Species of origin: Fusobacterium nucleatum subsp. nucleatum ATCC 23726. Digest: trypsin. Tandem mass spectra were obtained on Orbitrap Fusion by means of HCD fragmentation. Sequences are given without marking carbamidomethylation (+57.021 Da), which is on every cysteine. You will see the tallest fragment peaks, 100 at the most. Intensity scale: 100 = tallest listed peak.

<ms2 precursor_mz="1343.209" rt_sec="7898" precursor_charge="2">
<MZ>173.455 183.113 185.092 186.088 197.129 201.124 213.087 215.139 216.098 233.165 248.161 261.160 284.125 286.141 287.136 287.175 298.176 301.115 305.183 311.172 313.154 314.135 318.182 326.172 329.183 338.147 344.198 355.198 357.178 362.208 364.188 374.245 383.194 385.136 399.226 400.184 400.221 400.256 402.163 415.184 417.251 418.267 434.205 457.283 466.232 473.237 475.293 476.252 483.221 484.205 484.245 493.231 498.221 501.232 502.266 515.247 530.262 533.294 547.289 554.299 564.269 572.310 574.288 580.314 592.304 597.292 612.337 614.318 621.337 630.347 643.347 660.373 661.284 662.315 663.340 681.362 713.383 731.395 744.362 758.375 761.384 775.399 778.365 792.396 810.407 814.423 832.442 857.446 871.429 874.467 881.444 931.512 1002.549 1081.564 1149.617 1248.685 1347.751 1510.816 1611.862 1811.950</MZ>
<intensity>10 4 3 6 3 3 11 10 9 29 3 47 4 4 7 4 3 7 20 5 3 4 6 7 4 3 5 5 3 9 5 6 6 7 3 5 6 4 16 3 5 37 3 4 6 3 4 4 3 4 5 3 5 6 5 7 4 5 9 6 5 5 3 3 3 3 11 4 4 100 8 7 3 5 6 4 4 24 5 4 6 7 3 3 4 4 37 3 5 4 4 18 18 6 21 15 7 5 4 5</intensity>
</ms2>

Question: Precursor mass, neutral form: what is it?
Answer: 2684.403 Da = 2 × (m/z − 1.00728).

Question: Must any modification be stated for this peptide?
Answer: The answer is no.

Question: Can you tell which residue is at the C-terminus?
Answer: Lysine (K)

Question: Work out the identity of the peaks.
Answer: 183.113 is VT-H2O internal, 185.092 is PD-CO internal, 186.088 is NA internal, 197.129 is IT-H2O internal, 201.124 is VT internal, 213.087 is PD internal, 215.139 is IT internal, 216.098 is TN internal, 233.165 is a2, 248.161 is y2, 261.160 is b2, 286.141 is ADV internal, 287.136 is TNA internal, 287.175 is y3-H2O, 301.115 is NAD internal, 305.183 is y3, 311.172 is ITN-H2O internal, 314.135 is TPD internal, 318.182 is VFA internal, 326.172 is PDI internal, 329.183 is ITN internal, 344.198 is FIT-H2O internal, 357.178 is ADVA internal, 362.208 is FIT internal, 364.188 is TYV internal, 374.245 is b3, 383.194 is PDIG internal, 399.226 is VTTP internal, 400.184 is NADV internal, 400.221 is ITNA internal, 400.256 is y4-H2O, 402.163 is TNAD internal, 415.184 is DVAE internal, 417.251 is VVFA internal, 418.267 is y4, 457.283 is b4-H2O, 475.293 is b4, 476.252 is FITN internal, 484.245 is PDIGT internal, 493.231 is ETYV internal, 533.294 is y5, 572.310 is b5-NH3, 612.337 is y6-H2O, 630.347 is y6, 643.347 is b6-NH3, 660.373 is b6, 713.383 is y7-H2O, 731.395 is y7, 758.375 is b7-NH3, 775.399 is b7, 832.442 is y8, 857.446 is b8-NH3, 874.467 is b8, 931.512 is y9, 1002.549 is y10, 1149.617 is y11, 1248.685 is y12, 1347.751 is y13, 1510.816 is y14, 1611.862 is y15, 1811.950 is y17

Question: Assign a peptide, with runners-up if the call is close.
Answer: IFITNADVAETYVVFAVTTPDIGTK [high, 99%]

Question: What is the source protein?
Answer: Rubredoxin (bcd, D5RDA0), residues 155 to 179.